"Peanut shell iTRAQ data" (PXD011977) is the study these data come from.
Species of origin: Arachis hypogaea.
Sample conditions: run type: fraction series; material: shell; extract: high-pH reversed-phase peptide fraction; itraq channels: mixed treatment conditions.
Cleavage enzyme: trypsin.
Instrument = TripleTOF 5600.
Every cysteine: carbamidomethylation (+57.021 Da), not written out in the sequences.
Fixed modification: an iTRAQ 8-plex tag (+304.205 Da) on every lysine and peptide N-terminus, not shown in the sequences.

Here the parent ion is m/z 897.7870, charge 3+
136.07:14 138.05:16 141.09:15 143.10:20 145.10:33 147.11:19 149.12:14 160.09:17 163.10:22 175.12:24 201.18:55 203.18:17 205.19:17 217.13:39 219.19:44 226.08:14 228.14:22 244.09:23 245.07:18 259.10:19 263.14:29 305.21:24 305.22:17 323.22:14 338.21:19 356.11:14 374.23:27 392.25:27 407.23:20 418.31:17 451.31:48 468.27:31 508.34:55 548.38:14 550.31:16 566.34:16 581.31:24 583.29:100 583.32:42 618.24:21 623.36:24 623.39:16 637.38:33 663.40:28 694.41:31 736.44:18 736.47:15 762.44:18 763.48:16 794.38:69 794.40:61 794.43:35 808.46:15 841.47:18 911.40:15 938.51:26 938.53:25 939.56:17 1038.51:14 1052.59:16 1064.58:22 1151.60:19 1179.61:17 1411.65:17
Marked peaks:
451.31: y1+
508.34: y2+
623.36: y3+
694.41: y4+
841.47: y5+
938.53: y6+
1052.59: y7+
468.27: b1+
583.29: b2+
794.40: b4+
1038.51: b6+
1411.65: b9+
244.09: internal ADG
618.24: internal PFEED
136.07: imm(Y)
305.21: tag ion
Matches:
1. YDPNPFEEDEVNPFADGK - secure, 99%
Formula: C107[13C]14H175N27[15N]2O40
Monoisotopic mass: 2690.2962 Da
Protein's organism: Arachis hypogaea